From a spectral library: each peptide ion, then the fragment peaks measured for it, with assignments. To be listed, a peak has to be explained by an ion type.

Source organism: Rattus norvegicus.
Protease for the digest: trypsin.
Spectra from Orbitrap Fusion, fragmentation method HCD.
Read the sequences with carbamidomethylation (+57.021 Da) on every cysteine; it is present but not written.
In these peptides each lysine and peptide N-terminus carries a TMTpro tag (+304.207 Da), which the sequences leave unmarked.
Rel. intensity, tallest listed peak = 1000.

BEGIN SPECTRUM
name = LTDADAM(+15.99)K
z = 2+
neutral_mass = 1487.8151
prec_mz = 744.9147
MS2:
305.214(241)(tag ion) 390.304(161)(a1+) 418.299(382)(b1+)
451.320(260)(y1+) 519.346(88)(b2+) 534.357(163)(y2-CH4SO+)
605.394(297)(y3-CH4SO+) 634.373(333)(b3+) 669.395(108)(y3+)
705.410(90)(b4+) 712.916(1000)(parent-CH4SO++) 720.421(74)(y4-CH4SO+)
791.458(165)(y5-CH4SO+) 792.443(74)(a5+) 820.437(390)(b5+)
855.456(64)(y5+) 891.474(166)(b6+) 906.484(53)(y6-CH4SO+)
974.511(98)(b7-CH4SO+) 1007.532(120)(y7-CH4SO+)
END SPECTRUM
Estimated probability: 99%

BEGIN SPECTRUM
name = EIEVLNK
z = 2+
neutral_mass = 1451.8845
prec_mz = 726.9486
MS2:
243.134(70)(int(IE)) 305.214(362)(tag ion) 342.202(48)(int(IEV))
406.262(174)(a1+) 434.257(954)(b1+) 451.320(441)(y1+)
519.346(112)(a2+) 547.341(350)(b2+) 548.338(58)(y2-NH3+)
565.363(568)(y2+) 648.389(112)(a3+) 676.383(1000)(b3+)
678.447(500)(y3+) 718.437(69)(parent-NH3++) 747.457(133)(a4+)
775.452(743)(b4+) 777.515(240)(y4+) 888.536(485)(b5+)
906.558(190)(y5+) 1002.579(187)(b6+) 1019.641(159)(y6+)
END SPECTRUM
Estimated probability: 99%

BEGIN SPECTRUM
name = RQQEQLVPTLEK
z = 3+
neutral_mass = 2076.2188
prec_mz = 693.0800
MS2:
171.113(150)(int(PT-CO)) 181.097(108)(int(PT-H2O)) 199.108(139)(int(PT))
305.214(336)(tag ion) 423.741(193)(b4++) 446.277(138)(y5++)
451.320(751)(y1+) 487.770(1000)(b5++) 544.313(962)(b6++)
562.352(149)(y2-H2O+) 580.362(422)(y2+) 593.846(561)(b7++)
794.495(195)(y4+) 846.476(97)(b4+) 891.547(633)(y5+)
957.508(104)(b5-NH3+) 974.536(164)(b5+) 1059.621(232)(a6+)
1087.618(233)(b6+) 1158.691(394)(a7+) 1186.686(238)(b7+)
END SPECTRUM
Estimated probability: 99%

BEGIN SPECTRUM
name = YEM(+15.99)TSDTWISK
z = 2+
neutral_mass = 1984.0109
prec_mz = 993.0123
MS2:
305.214(669)(tag ion) 440.283(288)(a1+) 451.320(1000)(y1+)
468.277(272)(b1+) 538.352(640)(y2+) 597.320(226)(b2+)
651.435(236)(y3+)
END SPECTRUM
Estimated probability: 99%

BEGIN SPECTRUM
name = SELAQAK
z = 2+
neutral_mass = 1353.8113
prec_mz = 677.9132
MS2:
305.214(471)(tag ion) 392.247(361)(b1+) 451.320(1000)(y1+)
493.293(165)(a2+) 521.289(626)(b2+) 522.357(414)(y2+)
634.372(437)(b3+) 650.416(213)(y3+) 705.410(439)(b4+)
721.452(339)(y4+) 833.468(680)(b5+) 876.512(128)(a6+)
904.506(294)(b6+)
END SPECTRUM
Estimated probability: 99%